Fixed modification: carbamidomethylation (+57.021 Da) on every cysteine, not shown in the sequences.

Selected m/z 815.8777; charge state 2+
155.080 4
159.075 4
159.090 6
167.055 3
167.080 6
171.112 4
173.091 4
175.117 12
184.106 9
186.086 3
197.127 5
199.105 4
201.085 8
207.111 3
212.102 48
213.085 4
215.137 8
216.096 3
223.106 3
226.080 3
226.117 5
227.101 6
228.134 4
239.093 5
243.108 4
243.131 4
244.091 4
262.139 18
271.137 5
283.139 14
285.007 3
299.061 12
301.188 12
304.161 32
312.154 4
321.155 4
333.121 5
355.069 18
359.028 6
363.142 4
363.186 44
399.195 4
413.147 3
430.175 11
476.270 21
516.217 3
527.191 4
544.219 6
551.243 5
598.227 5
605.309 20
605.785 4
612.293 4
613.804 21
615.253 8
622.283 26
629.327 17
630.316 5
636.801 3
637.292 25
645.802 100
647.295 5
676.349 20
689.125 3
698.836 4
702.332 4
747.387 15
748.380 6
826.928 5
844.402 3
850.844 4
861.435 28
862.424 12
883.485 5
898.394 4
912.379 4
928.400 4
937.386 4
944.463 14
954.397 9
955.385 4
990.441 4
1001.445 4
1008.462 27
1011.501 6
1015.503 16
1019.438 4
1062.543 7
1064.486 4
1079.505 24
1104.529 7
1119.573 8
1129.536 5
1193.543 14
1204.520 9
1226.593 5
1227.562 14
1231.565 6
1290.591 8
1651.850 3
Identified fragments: 262.14 (y2 +DK); 363.19 (y3 +T); 476.27 (y4 +I); 605.31 (y5 +E); 676.35 (y6 +A); 747.39 (y7 +A); 861.44 (y8 +N); 1008.46 (y9 +M[Oxidation]); 1079.51 (y10 +A); 1193.54 (y11 +N); 1290.59 (y12 +P); 645.80 (y12++); 244.09 (b2 +QD); 955.39 (b9); 844.40 (y8-NH3); 944.46 (y9-CH4SO); 1015.50 (y10-CH4SO); 1226.59 (y12-CH4SO); 613.80 (y12-CH4SO++); 636.80 (y12-H2O++); 637.29 (y12-NH3++); 226.08 (b2-H2O); 937.39 (b9-H2O); 216.10 (a2); 283.14 (internal-PNA); 333.12 (internal-NAM[Oxidation]); 430.18 (internal-PNAM[Oxidation]); 544.22 (internal-PNAM[Oxidation]N); 615.25 (internal-PNAM[Oxidation]NA)
Ranked matches:
1) QDPPNAM[Oxidation]NAAEITDK, probability 90%
Chemical formula: C66H107N19O27S
Intensity explained: 50%
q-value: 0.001
Order not shown by the fragments: Q1-D2, D14-K15

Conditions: Source organism: Nicotiana benthamiana. Experimental condition: material: leaf; treatment: biotin labelling; time: 30 min; extract: streptavidin enrichment of biotinylated proteins. The protease here was trypsin. Fragmentation was carried out by HCD, with Q Exactive as the instrument.